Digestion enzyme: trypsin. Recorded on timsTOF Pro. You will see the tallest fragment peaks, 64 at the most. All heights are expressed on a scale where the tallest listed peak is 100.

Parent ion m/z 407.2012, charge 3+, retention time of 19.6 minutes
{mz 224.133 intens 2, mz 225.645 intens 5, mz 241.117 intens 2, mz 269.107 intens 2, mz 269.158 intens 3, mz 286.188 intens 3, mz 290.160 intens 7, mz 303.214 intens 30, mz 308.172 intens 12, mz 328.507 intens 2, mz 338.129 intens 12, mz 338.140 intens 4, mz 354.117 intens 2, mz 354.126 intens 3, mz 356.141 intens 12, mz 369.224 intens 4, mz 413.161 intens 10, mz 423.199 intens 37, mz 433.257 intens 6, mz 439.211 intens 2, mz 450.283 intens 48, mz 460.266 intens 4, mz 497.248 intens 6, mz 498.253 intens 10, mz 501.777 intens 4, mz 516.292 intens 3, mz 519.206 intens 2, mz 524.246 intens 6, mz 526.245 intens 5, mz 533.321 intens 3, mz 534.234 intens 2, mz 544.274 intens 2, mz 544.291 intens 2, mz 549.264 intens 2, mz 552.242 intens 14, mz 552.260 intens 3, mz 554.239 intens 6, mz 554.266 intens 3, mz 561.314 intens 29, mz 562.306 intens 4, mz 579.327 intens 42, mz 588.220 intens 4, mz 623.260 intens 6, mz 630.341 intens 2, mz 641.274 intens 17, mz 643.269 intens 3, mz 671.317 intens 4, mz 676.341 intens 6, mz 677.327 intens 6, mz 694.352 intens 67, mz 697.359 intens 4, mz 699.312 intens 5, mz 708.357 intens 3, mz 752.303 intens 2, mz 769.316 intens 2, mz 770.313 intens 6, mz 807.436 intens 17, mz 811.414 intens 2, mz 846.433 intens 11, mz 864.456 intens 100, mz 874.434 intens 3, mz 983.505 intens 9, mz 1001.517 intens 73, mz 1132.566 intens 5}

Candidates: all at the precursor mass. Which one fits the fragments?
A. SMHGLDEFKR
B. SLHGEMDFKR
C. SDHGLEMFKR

Answer: A (SMHGLDEFKR). Count the b and y ions that match: 14 for A, 6 for B and 5 for C.

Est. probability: 99%
Matched peaks: 864.456 is y7; 1001.517 is y8; 694.352 is y5; 450.283 is y3; 579.327 is y4; 423.199 is internal-HGLD; 303.214 is y2; 561.314 is y4-H2O; 641.274 is b6; 807.436 is y6; 356.141 is b3; 308.172 is internal-HGL; 338.129 is b3-H2O; 498.253 is a5; 413.161 is b4; 983.505 is y8-H2O; 677.327 is y5-NH3; 676.341 is y5-H2O; 770.313 is b7; 623.260 is b6-H2O; 433.257 is y3-NH3; 225.645 is y3 2+; 526.245 is b5; 1132.566 is y9; 286.188 is y2-NH3; 752.303 is b7-H2O; 269.107 is internal-MH; 439.211 is internal-MHGL